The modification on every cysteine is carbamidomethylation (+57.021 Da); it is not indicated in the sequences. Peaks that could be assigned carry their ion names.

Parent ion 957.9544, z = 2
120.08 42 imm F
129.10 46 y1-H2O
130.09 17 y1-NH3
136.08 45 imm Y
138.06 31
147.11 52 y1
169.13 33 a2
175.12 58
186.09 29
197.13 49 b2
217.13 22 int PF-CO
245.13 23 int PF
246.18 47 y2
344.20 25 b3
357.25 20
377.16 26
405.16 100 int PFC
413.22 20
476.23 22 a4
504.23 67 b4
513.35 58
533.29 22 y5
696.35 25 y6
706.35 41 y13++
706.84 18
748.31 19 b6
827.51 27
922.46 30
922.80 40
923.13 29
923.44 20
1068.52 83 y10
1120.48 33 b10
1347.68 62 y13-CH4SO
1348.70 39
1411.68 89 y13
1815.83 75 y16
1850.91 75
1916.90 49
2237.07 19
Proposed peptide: VPFCPM[Oxidation]VGSEVYSAEVK, probability 99%
PTMs: oxidation on M6; Mass error: +2.0 ppm; Share of listed intensity explained: 64%; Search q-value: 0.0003; Protein's organism: Trypanosoma brucei; Observed mass: 1913.894 Da; Order taken from the database: P5-M6, G8-E10, S13-E15

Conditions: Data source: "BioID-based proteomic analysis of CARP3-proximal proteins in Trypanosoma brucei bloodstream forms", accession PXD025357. The sample was taken from Trypanosoma brucei. Peptides were generated by digestion with trypsin. Measurements were performed with Q Exactive as the instrument. The software merged each recognised isotope cluster into one peak at charge 1.